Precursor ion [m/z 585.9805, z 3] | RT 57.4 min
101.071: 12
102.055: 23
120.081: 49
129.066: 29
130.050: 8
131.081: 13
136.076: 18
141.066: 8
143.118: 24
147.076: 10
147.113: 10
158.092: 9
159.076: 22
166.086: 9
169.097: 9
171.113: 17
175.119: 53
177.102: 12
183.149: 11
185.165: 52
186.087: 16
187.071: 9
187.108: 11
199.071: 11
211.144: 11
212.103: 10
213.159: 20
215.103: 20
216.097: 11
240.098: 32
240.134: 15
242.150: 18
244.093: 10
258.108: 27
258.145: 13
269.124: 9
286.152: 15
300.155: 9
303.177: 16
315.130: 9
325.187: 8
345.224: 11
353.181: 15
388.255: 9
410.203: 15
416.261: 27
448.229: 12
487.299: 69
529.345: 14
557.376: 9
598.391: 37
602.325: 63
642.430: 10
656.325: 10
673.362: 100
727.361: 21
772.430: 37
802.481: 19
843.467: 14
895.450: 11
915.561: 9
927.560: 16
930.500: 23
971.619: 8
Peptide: VIGQEEAVSAVADAIQR [near certain]
Modified residues: none
Calculated monoisotopic mass: 1754.9163 Da
Precursor error: +1.9 ppm
Share of listed intensity explained: 66%
Bond coverage: 12 of 16
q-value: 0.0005
Precursor neutral mass: 1754.920 Da
Matched peaks: 175.119 y1; 303.177 y2; 416.261 y3; 487.299 y4; 602.325 y5; 673.362 y6; 772.430 y7; 843.467 y8; 930.500 y9; 213.159 b2; 656.325 b6; 727.361 b7; 158.092 y1-NH3; 286.152 y2-NH3; 895.450 b9-H2O; 185.165 a2; 131.081 SA-CO internal; 141.066 SA-H2O internal; 143.118 IG-CO internal; 159.076 SA internal; 169.097 VS-H2O internal; 171.113 IG internal; 186.087 GQ internal; 187.071 AD internal; 187.108 VS internal; 240.098 QE-H2O internal; 240.134 AVS-H2O internal; 242.150 IQ internal; 258.108 QE internal; 258.145 AVS internal; 300.155 EAV internal; 315.130 GQE internal; 101.071 imm Q; 102.055 imm E

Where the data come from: The sample was taken from Synechococcus elongatus PCC 7942 = FACHB-805. Isolated thylakoid membranes digested in-solution with trypsin (Rapigest, ammonium bicarbonate), C18 StageTip desalting; nanoLC-MS/MS on a Q Exactive in data-dependent top-10 mode; label-free quantification in Progenesis QI. Experimental condition: strain: PCC 7942; material: isolated thylakoid membranes; genotype: wild type; medium: BG11; treatment: growth light (40 µmol photons m-2 s-1); time: 14 days. Proteolysis: trypsin. The instrument in this experiment was Q Exactive.